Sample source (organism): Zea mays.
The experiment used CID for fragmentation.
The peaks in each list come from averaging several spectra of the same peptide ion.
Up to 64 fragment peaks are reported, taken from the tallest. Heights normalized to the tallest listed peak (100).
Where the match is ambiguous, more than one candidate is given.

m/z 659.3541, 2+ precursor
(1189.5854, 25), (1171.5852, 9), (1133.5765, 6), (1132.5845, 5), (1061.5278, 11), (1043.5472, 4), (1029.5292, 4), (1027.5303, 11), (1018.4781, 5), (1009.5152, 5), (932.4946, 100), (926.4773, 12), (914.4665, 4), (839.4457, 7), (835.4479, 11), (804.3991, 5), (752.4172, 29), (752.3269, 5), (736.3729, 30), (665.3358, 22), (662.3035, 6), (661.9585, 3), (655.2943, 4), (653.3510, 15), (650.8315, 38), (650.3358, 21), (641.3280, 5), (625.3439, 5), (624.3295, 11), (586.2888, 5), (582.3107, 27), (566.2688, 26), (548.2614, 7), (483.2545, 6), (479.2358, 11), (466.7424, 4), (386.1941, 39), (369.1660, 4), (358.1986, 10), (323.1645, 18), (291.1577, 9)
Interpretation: KGAEPVAVSSTSGK
Estimated confidence: very strong
Modifications: none; Formula: C55H96N16O21; Calculated mass: 1316.6936 Da; Share of listed intensity explained: 87%
Peak labels: y3 at 291.1577, y5 at 479.2358, y6 at 566.2688, y7 at 665.3358, y8 at 736.3729, y9 at 835.4479, y10 at 932.4946, y10++ at 466.7424, y11 at 1061.5278, y12 at 1132.5845, y13 at 1189.5854, b4 at 386.1941, b5 at 483.2545, b6 at 582.3107, b7 at 653.3510, b8 at 752.4172, b9 at 839.4457, b10 at 926.4773, b11 at 1027.5303, b13 at 1171.5852, b13++ at 586.2888, y6-H2O at 548.2614, y10-H2O at 914.4665, b4-NH3 at 369.1660, b11-H2O at 1009.5152, a4 at 358.1986, prec-H2O++ at 650.3358, prec-NH3++ at 650.8315, y12 isotope at 1133.5765